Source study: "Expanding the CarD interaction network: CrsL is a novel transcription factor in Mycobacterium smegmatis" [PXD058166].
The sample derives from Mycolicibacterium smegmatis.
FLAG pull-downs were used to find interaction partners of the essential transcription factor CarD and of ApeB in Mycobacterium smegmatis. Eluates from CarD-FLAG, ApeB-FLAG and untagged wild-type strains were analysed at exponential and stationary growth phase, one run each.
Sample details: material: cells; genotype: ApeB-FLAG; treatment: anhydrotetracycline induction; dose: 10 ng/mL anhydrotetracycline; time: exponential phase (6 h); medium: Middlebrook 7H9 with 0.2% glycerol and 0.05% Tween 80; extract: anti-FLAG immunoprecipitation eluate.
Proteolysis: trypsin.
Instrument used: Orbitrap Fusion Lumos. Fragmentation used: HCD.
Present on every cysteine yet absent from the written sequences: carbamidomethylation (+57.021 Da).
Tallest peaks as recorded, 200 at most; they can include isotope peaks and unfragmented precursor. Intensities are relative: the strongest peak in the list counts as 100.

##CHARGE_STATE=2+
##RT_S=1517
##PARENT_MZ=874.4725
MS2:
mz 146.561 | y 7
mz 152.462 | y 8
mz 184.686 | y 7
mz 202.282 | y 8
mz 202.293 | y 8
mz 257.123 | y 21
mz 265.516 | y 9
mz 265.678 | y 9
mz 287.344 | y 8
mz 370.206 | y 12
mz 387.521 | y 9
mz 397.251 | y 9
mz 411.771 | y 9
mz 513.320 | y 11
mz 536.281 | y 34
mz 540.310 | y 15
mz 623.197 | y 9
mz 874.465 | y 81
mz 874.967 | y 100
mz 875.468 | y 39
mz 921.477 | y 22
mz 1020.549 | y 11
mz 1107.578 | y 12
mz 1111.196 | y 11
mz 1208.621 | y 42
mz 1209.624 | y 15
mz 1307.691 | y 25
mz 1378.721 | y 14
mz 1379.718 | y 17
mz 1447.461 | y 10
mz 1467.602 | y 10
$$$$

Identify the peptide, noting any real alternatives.
GAQLAVTSVEQKPYTR [near certain]

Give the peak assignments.
257.123 b3+, 370.206 b4+, 536.281 y4+, 540.310 b6+, 874.465 precursor++, 874.967 precursor++ 13C, 875.468 precursor++ 13C2, 921.477 y7+, 1020.549 y8+, 1107.578 y9+, 1208.621 y10+, 1209.624 y10+ 13C, 1307.691 y11+, 1378.721 y12+, 1379.718 y12+ 13C

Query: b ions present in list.
b3, b4 and b6.

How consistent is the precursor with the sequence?
The expected m/z is 874.4705, making the error +2.3 ppm.

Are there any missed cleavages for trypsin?
None.

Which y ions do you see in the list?
y4, y7, y8, y9, y10, y11 and y12.